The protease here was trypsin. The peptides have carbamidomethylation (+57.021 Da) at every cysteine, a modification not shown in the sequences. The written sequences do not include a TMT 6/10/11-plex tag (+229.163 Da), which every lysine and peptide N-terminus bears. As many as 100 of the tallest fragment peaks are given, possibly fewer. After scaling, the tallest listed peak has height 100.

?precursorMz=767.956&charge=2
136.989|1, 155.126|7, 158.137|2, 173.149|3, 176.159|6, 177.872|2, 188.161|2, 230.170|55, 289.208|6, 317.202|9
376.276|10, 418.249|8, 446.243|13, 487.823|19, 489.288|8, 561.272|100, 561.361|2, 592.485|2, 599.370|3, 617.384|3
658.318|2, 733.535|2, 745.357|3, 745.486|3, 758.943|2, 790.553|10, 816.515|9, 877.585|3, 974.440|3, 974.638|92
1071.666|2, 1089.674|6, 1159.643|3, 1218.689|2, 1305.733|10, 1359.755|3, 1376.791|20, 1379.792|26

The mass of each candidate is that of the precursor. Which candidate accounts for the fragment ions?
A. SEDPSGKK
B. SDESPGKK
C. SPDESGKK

Answer: A

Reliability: confident, 99%
Labelled peaks: y1 = 376.276, y2 = 733.535, y3 = 790.553, y4 = 877.585, y5 = 974.638, y5^2+ = 487.823, y6 = 1089.674, b1 = 317.202, b2 = 446.243, b3 = 561.272, b4 = 658.318, b5 = 745.357, b7 = 1159.643, y6-H2O = 1071.666, a1 = 289.208, a2 = 418.249, prec-H2O^2+ = 758.943, internal PSGK = 599.370, whole tag = 230.170